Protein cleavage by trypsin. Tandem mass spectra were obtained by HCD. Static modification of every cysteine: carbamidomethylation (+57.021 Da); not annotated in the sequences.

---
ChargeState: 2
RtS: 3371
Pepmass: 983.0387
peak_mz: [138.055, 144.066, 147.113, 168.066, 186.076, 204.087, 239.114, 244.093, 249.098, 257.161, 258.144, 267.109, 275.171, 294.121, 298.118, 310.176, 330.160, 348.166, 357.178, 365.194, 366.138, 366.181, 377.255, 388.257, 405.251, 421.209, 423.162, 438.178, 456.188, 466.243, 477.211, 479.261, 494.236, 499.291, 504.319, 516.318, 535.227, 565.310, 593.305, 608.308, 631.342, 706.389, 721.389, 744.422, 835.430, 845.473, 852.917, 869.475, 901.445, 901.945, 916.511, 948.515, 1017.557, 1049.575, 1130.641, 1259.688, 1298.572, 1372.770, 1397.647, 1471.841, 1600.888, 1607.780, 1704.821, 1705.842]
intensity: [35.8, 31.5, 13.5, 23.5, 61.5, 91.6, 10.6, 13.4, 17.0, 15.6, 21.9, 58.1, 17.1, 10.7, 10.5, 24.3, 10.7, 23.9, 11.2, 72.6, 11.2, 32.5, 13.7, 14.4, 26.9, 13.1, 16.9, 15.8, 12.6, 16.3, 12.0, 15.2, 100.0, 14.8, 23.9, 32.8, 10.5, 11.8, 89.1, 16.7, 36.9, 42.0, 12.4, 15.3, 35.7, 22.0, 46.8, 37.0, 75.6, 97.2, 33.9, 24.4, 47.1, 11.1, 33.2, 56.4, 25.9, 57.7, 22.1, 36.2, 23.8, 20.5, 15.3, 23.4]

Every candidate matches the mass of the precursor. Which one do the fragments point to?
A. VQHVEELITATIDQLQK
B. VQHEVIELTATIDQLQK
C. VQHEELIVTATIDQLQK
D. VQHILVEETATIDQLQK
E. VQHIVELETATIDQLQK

Best fit: B
b and y ions matched: 18 for A, 21 for B, 16 for C, 14 for D and 16 for E.

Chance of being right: 99%
Peaks accounted for: 147.113: y1 | 239.114: int. HE-28 | 244.093: int. DQ | 249.098: int. HE-18 | 257.161: y2-18 | 258.144: y2-17 | 267.109: int. HE | 275.171: y2 | 348.166: b3-17 | 357.178: int. IDQ | 365.194: b3 | 366.181: int. HEV | 388.257: y3 | 466.243: a4 | 477.211: b4-17 | 479.261: int. HEVI | 494.236: b4 | 499.291: y4-17 | 516.318: y4 | 565.310: a5 | 593.305: b5 | 631.342: y5 | 706.389: b6 | 744.422: y6 | 835.430: b7 | 845.473: y7 | 869.475: y15^2 | 916.511: y8 | 948.515: b8 | 1017.557: y9 | 1130.641: y10 | 1259.688: y11 | 1372.770: y12 | 1471.841: y13 | 1600.888: y14